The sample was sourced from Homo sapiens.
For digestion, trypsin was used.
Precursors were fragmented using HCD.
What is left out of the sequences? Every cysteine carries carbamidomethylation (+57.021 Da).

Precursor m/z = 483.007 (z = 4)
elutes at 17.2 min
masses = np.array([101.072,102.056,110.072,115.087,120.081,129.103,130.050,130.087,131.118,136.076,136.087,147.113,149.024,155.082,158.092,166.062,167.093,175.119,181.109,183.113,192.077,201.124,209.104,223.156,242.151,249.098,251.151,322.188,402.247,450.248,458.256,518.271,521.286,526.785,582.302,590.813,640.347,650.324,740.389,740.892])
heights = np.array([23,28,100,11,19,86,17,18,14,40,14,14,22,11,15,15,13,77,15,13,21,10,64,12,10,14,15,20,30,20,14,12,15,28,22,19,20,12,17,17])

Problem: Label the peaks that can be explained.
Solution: 175.119: y1 | 402.247: y3 | 458.256: y7 2+ | 526.785: y8 2+ | 590.813: y9 2+ | 640.347: y10 2+ | 740.389: y12 2+ | 209.104: b2 | 322.188: b3 | 450.248: b4 | 521.286: b5 | 650.324: b6 | 158.092: y1-NH3 | 518.271: y8-NH3 2+ | 582.302: y9-NH3 2+ | 181.109: a2 | 223.156: internal HL-CO | 242.151: internal LQ | 251.151: internal HL | 101.072: imm. Q | 102.056: imm. E | 110.072: imm. H | 740.892: y12 2+ iso1

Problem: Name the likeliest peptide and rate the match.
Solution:
1. AHLQAEVQHLREDNLR (0.99)